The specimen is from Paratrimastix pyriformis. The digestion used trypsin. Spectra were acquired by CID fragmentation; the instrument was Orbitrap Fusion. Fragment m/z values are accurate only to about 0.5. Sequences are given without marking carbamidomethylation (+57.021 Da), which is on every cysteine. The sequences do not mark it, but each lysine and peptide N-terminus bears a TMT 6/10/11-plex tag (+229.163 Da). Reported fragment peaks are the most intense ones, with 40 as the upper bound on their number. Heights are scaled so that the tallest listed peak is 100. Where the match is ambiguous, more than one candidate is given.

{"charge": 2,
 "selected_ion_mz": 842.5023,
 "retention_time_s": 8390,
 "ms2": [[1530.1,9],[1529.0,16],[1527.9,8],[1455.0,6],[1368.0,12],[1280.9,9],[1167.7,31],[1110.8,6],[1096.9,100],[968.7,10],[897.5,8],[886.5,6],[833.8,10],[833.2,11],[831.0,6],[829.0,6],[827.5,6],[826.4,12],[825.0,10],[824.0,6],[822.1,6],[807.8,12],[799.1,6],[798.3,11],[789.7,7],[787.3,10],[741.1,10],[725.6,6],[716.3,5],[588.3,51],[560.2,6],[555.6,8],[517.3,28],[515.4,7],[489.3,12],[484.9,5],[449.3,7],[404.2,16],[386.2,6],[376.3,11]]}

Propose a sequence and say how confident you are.
SSLAPIVAAALNATR, probability 99%

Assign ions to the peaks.
ion	m/z
y(7)	716.3
y(8)	787.3
y(9)	886.5
y(11)	1096.9
y(12)	1167.7
y(13)	1280.9
y(14)	1368.0
b(2)	404.2
b(3)	517.3
b(4)	588.3
b(6)	798.3
b(7)	897.5
b(8)	968.7
b(10)	1110.8
b(2)-H2O	386.2
a(2)	376.3
a(3)	489.3
a(4)	560.2
prec-H2O^2+	833.2

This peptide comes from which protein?
phosphoglucomutase (alpha-D-glucose-1,6-bisphosphate-dependent) (PAPYR_7324, A0ABQ8UIK5), residues 535 to 549.